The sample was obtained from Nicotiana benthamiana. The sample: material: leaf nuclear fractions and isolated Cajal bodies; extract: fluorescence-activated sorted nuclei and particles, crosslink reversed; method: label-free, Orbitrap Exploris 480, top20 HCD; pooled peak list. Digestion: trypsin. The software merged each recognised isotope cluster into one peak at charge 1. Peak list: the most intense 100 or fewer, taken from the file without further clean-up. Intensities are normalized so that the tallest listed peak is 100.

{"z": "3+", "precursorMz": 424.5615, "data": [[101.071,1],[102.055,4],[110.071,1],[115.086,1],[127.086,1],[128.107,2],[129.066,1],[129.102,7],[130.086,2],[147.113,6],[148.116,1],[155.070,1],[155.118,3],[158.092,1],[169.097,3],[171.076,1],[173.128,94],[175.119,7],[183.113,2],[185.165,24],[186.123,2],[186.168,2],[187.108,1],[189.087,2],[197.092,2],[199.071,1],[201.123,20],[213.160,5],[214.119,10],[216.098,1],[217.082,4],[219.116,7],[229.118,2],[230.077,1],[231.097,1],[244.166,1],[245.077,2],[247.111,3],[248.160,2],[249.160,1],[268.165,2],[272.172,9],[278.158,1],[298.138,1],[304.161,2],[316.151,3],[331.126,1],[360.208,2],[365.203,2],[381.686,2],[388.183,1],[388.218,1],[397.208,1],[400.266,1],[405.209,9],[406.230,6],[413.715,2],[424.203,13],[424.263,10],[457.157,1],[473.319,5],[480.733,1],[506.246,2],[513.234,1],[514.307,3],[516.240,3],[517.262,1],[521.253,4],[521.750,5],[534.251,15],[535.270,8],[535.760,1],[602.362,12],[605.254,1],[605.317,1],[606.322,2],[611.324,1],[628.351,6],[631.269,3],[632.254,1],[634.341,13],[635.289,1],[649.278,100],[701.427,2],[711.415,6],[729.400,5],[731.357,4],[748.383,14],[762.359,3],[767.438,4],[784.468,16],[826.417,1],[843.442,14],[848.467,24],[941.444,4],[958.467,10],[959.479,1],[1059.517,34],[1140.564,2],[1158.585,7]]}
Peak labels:
| m/z | ion |
|---|---|
| 158.092 | y1-NH3 |
| 175.119 | y1 |
| 185.165 | a2 |
| 186.168 | a2 isotope |
| 213.160 | b2 |
| 272.172 | y2 |
| 298.138 | VTD-H2O internal |
| 316.151 | VTD internal |
| 331.126 | TDN internal |
| 365.203 | y6^2+ |
| 400.266 | y3 |
| 413.715 | y7-NH3^2+ |
| 514.307 | y4 |
| 521.253 | y9-H2O^2+ |
| 521.750 | y9-NH3^2+ |
| 611.324 | y5-NH3 |
| 628.351 | y5 |
| 729.400 | y6 |
| 826.417 | y7-NH3 |
| 843.442 | y7 |
| 941.444 | y8-NH3 |
| 958.467 | y8 |
| 959.479 | y8 isotope |
| 1059.517 | y9 |
| 1140.564 | y10-H2O |
| 1158.585 | y10 |
ID: LVTDNTNNKPR
How sure: secure
Formula: C52H90N18O19 | Calculated mass: 1270.6630 Da | Precursor mass error: -0.2 ppm | Neutral mass: 1270.663 Da